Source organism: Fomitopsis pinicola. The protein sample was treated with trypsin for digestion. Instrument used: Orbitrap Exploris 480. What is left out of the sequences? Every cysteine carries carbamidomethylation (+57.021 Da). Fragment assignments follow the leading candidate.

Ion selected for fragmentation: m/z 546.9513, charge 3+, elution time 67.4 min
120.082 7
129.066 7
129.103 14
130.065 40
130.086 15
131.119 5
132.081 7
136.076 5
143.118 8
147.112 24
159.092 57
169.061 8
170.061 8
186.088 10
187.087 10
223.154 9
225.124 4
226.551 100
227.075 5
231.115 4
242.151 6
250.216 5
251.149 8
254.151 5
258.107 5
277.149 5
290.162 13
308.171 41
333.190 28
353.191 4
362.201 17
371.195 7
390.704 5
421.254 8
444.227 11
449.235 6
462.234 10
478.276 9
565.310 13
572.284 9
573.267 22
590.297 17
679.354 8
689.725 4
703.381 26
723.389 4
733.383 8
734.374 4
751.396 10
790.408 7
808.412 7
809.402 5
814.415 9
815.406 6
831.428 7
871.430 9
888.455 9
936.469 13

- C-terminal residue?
  It is lysine (K).

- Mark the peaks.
  y1-H2O: 129.103
y1-NH3: 130.086
a2: 143.118
y1: 147.112
immonium W: 159.092
int GQ: 186.088
int IH-CO: 223.154
int QL: 242.151
int IH: 251.149
int QE: 258.107
b3-H2O: 290.162
b3: 308.171
y2: 333.190
int LQE: 371.195
b4: 421.254
y3-H2O: 444.227
y3: 462.234
b5: 478.276
b6: 565.310
y4-H2O: 572.284
y4-NH3: 573.267
y4: 590.297
y5: 703.381
a7: 723.389
b7-H2O: 733.383
b7: 751.396
b8-H2O: 790.408
b8: 808.412
y6-NH3: 814.415
y6: 831.428
y7-NH3: 871.430
y7: 888.455
b9: 936.469

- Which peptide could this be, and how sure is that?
  1. GIHIGSWGQLQEWK [almost certain, 99%]